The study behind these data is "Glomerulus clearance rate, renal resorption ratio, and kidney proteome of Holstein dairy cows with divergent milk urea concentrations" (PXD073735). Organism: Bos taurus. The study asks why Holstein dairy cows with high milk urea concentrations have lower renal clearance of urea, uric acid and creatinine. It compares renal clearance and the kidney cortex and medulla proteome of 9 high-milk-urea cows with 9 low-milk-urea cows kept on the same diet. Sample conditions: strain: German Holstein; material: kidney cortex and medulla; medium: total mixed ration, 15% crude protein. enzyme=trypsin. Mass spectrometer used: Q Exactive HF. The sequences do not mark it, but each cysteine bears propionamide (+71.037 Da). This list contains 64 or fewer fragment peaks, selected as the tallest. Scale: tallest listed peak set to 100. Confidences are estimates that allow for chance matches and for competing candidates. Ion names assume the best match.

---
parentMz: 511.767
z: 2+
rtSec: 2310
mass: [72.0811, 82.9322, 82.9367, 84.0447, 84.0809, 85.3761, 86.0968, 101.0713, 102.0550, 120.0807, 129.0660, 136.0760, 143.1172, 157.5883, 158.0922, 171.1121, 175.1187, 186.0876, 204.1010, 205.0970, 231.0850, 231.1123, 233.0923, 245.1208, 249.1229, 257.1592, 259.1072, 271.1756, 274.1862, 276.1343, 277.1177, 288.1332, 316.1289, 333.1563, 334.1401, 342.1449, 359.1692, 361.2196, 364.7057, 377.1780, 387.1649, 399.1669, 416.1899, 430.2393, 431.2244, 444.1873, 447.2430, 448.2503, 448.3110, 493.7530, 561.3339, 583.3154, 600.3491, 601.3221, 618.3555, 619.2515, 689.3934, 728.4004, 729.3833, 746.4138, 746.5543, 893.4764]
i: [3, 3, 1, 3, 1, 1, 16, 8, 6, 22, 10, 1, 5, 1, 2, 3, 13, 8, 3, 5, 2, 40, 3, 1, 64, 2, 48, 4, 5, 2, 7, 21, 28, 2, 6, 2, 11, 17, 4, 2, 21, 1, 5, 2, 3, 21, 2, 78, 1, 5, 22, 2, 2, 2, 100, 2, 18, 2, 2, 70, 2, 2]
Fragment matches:
72.0811,immonium V
84.0447,immonium E-H2O
86.0968,immonium L/I
101.0713,int GA-CO
102.0550,a1
120.0807,immonium F
129.0660,int GA
143.1172,int GL-CO
158.0922,y1-NH3
171.1121,int GL
175.1187,y1
186.0876,int GAG
205.0970,int FG
249.1229,a2
257.1592,y2-NH3
259.1072,b2-H2O
274.1862,y2
276.1343,int FGA
277.1177,b2
316.1289,b3-H2O
333.1563,int FGAG
334.1401,b3
361.2196,y3
364.7057,y8-H2O^2+
387.1649,b4-H2O
430.2393,y4-H2O
431.2244,y4-NH3
444.1873,b5-H2O
447.2430,y9^2+
448.2503,y4
561.3339,y5
600.3491,y6-H2O
618.3555,y6
689.3934,y7
728.4004,y8-H2O
729.3833,y8-NH3
746.4138,y8
893.4764,y9
Proposed sequence: EFGAGLSSVR
Certainty: very high, 99%
PTMs: none; Share of listed intensity explained: 84%; Bonds covered: 9 of 9; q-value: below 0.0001; Organism: Bos taurus; Residues the ladder does not order: none